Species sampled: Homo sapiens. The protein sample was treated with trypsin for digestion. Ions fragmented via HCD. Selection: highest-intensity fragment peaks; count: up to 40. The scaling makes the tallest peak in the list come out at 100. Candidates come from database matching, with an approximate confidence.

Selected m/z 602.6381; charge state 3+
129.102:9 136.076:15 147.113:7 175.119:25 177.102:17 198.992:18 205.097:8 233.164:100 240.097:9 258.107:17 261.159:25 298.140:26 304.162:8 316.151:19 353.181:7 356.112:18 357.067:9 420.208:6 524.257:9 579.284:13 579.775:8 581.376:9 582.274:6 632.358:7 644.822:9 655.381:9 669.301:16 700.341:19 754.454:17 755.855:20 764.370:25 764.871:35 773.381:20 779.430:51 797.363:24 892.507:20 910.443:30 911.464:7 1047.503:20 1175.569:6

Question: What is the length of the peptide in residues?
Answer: It has 14 residues.

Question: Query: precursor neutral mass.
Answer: It is 1804.892 Da, since (m/z − 1.00728) × 3 gives that value.

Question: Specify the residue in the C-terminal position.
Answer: Arginine [R].

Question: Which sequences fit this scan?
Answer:
1. FIEQIQHLQSMFER	99%

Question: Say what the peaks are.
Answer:
- 175.119: y1
- 304.162: y2
- 582.274: y4
- 669.301: y5
- 797.363: y6
- 910.443: y7
- 1047.503: y8
- 524.257: y8^2
- 1175.569: y9
- 644.822: y10^2
- 773.381: y12^2
- 261.159: b2
- 579.284: y9-18^2
- 579.775: y9-17^2
- 700.341: y11-17^2
- 764.370: y12-18^2
- 764.871: y12-17^2
- 233.164: a2
- 240.097: internal EQ-18
- 258.107: internal EQ

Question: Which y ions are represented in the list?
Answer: y1, y2, y4, y5, y6, y7, y8, y9, y10 and y12.

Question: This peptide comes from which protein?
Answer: Fanconi anemia group M protein (FANCM, Q8IYD8), residues 1880 to 1893.